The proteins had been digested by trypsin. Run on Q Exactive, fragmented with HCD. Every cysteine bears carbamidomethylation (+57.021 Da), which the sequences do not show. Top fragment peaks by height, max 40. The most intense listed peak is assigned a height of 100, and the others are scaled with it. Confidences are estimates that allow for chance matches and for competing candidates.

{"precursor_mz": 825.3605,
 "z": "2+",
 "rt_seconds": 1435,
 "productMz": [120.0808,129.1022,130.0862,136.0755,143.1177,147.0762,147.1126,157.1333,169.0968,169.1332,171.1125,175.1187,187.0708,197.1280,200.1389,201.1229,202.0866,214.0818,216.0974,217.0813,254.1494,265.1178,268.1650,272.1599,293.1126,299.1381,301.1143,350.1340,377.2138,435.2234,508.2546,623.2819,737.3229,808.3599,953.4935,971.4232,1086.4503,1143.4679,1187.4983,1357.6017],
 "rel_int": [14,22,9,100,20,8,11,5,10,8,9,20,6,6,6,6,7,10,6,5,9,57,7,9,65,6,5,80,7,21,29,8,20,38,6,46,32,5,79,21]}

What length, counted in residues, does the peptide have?
14 residues long.

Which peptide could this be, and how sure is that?
YEGITDYANDMTTR
Estimated probability: 0.99

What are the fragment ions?
m/z 136.0755: Y immonium
m/z 350.1340: b3
m/z 1187.4983: y10
m/z 293.1126: b2
m/z 265.1178: a2
m/z 971.4232: y8
m/z 808.3599: y7
m/z 1086.4503: y9
m/z 508.2546: y4
m/z 1357.6017: y12
m/z 175.1187: y1
m/z 737.3229: y6
m/z 143.1177: GI-28 internal
m/z 272.1599: GIT internal
m/z 171.1125: GI internal
m/z 254.1494: GIT-18 internal
m/z 623.2819: y5
m/z 377.2138: y3
m/z 187.0708: EG internal
m/z 301.1143: AND internal
m/z 217.0813: TD internal